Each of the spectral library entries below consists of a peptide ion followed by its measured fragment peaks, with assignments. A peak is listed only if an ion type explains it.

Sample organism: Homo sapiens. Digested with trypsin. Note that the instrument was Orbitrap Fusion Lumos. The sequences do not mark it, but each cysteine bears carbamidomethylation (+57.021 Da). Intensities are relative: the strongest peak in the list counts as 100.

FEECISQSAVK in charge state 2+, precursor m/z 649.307
> 120.080 | 78 [imm. F]
> 129.102 | 31 [y1-H2O]
> 130.085 | 11 [y1-NH3]
> 133.043 | 12 [imm. C(cam)]
> 147.113 | 28 [y1]
> 246.181 | 11 [y2]
> 249.123 | 100 [a2]
> 258.142 | 8 [y5-NH3²⁺]
> 272.069 | 10 [int EC-H2O]
> 277.118 | 71 [b2]
> 290.079 | 13 [int EC]
> 404.250 | 29 [y4]
> 406.160 | 19 [b3]
> 619.341 | 86 [y6]
> 732.421 | 37 [y7]
> 892.451 | 43 [y8]
> 1021.492 | 74 [y9]
> 1150.535 | 25 [y10]
Certainty: confident, 99%